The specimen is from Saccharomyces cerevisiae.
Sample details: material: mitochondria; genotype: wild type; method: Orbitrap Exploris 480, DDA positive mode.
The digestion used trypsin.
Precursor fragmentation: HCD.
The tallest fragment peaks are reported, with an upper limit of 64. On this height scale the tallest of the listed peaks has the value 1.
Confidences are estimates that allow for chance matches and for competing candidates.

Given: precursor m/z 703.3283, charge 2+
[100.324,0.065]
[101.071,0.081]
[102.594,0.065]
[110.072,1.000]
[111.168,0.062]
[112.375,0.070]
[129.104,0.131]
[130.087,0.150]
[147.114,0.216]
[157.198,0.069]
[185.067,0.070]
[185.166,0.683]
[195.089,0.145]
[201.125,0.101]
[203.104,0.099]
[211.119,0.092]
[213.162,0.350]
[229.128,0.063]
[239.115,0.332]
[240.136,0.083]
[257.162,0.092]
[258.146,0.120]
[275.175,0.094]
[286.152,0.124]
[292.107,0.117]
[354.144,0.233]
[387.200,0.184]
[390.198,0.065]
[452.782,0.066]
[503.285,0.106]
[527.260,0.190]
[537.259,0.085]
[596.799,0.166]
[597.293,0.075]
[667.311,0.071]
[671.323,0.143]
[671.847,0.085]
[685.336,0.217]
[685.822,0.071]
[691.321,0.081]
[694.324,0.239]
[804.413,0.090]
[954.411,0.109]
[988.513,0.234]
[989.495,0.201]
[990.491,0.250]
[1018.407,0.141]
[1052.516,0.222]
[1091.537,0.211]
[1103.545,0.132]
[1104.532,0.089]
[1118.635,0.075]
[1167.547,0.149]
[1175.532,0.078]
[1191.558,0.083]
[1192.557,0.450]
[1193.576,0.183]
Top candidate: HTDPTFGM[Oxidation]DLQK (99%)
Molecular formula: C60H92N16O21S
Precursor error: +5.5 ppm
Explained intensity: 41%
Bonds covered: 6 of 11
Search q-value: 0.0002
Precursor neutral mass: 1404.642 Da
Fragment matches: y1 (147.114), y2 (275.175), y4 (503.285), y9 (1052.516), y10 (1167.547), b2 (239.115), b3 (354.144), b9 (1018.407), y1-H2O (129.104), y1-NH3 (130.087), y2-H2O (257.162), y2-NH3 (258.146), y9-CH4SO (988.513), y10-CH4SO (1103.545), a2 (211.119), precursor-H2O 2+ (694.324), Q immonium (101.071), H immonium (110.072)